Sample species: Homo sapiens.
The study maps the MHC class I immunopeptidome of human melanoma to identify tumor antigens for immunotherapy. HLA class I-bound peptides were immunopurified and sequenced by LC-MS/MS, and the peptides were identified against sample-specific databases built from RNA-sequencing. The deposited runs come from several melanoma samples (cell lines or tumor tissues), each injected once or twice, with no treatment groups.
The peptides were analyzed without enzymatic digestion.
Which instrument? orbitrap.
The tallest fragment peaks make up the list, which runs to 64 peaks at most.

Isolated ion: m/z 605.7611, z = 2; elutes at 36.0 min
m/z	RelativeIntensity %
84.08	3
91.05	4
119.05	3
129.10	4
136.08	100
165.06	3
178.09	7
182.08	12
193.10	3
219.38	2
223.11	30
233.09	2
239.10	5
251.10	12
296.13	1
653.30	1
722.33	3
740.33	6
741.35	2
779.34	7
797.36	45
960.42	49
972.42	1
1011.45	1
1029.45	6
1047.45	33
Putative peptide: YSYGSRSGGGGY, probability 99%
Chemical formula: C52H71N15O19
Monoisotopic mass: 1209.5051 Da
Mass error: +2.1 ppm
Matched intensity: 91%
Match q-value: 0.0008
Species: Homo sapiens
Neutral mass: 1209.508 Da
Interpreted peaks:
ion	m/z
y1	182.08
y2	239.10
y3	296.13
y7	653.30
y8	740.33
y9	797.36
y10	960.42
y11	1047.45
b2	251.10
b10	972.42
b11	1029.45
y8-H2O	722.33
y9-H2O	779.34
b2-H2O	233.09
a2	223.11
imm(Y)	136.08